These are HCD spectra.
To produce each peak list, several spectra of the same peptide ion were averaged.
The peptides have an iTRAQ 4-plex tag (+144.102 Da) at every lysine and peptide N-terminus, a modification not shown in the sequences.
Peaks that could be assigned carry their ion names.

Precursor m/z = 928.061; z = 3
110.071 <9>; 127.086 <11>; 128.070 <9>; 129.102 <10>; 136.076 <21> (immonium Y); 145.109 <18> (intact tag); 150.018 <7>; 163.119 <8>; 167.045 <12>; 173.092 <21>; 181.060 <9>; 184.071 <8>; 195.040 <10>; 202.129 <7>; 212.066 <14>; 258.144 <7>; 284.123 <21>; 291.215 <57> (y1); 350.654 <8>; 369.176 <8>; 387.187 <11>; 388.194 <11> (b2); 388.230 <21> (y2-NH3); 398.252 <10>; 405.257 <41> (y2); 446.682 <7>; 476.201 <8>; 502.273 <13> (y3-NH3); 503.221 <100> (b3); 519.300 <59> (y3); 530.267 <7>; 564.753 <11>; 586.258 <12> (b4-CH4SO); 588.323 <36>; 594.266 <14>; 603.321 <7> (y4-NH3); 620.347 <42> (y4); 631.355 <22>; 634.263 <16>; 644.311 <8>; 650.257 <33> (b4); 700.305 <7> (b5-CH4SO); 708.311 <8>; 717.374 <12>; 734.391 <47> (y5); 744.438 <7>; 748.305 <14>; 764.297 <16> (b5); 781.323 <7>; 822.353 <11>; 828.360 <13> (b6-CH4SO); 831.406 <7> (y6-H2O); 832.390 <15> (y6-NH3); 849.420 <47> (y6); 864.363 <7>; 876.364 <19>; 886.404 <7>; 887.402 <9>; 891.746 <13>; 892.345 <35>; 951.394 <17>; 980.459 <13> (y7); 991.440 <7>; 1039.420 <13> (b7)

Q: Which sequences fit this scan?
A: ENDM[Oxidation]NQFGNSNYNNMDNTNNK
Certainty: 0.99
Other contenders: none

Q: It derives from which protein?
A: Protein DOP1 homolog PFC0245c (PFC0245c, O97239), residues 2405 to 2425.

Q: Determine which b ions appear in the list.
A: b2, b3, b4, b5 and b7.

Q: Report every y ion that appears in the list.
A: y1, y2, y3, y4, y5, y6 and y7.